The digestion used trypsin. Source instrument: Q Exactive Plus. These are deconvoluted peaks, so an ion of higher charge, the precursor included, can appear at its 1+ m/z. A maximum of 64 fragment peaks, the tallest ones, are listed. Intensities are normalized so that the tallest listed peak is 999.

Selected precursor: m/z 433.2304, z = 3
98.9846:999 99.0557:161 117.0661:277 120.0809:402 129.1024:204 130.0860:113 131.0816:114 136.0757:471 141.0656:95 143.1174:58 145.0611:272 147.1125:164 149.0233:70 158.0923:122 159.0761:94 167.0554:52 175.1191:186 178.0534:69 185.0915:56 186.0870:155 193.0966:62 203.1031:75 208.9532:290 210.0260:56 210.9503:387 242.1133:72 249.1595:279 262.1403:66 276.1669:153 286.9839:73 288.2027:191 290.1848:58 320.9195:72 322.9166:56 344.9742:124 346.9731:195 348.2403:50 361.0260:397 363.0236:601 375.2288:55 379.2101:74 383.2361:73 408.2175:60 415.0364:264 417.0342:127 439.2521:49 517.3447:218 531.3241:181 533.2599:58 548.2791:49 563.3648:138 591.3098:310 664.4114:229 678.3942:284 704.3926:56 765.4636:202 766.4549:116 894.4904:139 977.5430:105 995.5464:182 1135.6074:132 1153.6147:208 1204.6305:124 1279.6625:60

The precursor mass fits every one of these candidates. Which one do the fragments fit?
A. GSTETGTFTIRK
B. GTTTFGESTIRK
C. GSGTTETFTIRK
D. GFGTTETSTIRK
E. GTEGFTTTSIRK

C, i.e. GSGTTETFTIRK.

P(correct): 0.99
Ions assigned: 147.1125 y1 +K, 517.3447 y4 +TIR, 664.4114 y5 +F, 765.4636 y6 +T, 383.2361 y6++, 894.4904 y7 +E, 995.5464 y8 +T, 1153.6147 y10 +GT, 145.0611 b2 +GS, 129.1024 y1-H2O, 130.0860 y1-NH3, 977.5430 y8-H2O, 1135.6074 y10-H2O, 117.0661 a2, 120.0809 imm(F)